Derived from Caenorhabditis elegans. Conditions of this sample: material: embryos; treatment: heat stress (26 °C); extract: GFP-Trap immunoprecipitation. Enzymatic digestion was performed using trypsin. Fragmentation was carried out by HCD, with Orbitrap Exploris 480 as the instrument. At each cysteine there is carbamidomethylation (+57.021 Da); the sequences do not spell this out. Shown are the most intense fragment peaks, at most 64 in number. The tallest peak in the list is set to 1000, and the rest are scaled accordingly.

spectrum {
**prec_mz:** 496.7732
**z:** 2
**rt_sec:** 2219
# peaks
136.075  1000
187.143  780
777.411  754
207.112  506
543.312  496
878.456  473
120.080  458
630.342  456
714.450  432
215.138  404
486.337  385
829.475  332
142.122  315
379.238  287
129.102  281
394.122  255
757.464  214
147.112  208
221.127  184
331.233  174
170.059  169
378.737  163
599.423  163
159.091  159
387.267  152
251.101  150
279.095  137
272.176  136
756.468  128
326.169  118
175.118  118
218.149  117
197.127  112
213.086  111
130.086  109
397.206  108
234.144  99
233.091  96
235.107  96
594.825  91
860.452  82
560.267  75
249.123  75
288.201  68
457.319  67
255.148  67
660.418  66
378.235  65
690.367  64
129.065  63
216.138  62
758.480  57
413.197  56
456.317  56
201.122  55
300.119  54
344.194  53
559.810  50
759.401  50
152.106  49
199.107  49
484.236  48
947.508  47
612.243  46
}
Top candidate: YDDIVVIR (secure)
Chemical formula: C45H73N11O14
Share of listed intensity explained: 26%
Backbone bonds with an ion: 7 of 7
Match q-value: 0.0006
Source protein: Lant_dehydr_C domain-containing protein (B0432.10, P90991)
Organism: Caenorhabditis elegans
Observed mass: 991.532 Da
Residues whose order the peaks leave open: none
Fragment assignments:
- Y immonium, 136.075
- y1, 175.118
- a2, 251.101
- b2, 279.095
- y2, 288.201
- y3, 387.267
- b3, 394.122
- y4, 486.337
- y5, 599.423
- y6, 714.450
- y7, 829.475